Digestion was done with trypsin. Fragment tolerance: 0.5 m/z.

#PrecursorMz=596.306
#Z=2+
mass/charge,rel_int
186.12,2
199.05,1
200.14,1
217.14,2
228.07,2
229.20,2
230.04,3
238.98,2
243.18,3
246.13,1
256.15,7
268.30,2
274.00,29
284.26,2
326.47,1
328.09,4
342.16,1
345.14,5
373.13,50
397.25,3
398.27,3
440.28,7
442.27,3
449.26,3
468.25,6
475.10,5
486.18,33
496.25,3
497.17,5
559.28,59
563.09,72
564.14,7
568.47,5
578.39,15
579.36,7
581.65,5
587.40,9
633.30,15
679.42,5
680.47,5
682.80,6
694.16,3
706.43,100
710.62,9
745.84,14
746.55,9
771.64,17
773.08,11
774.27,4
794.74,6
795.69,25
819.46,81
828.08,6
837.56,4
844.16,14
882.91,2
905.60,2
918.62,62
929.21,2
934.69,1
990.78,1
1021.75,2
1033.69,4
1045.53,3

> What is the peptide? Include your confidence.
(+57.02)-TDVLFPWEK
Posterior probability: 0.85

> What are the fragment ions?
y5 706.43 | y6 819.46 | y7 918.62 | y4 559.28 | b3 373.13 | b4 486.18 | b2 274.00 | b5 633.30 | p-H2O++ 587.40 | b2-H2O 256.15 | b4-H2O 468.25 | a3 345.14 | b8 1045.53 | a2 246.13

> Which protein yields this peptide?
S-adenosylmethionine synthase (metK, A6QHX0), residues 377 to 385.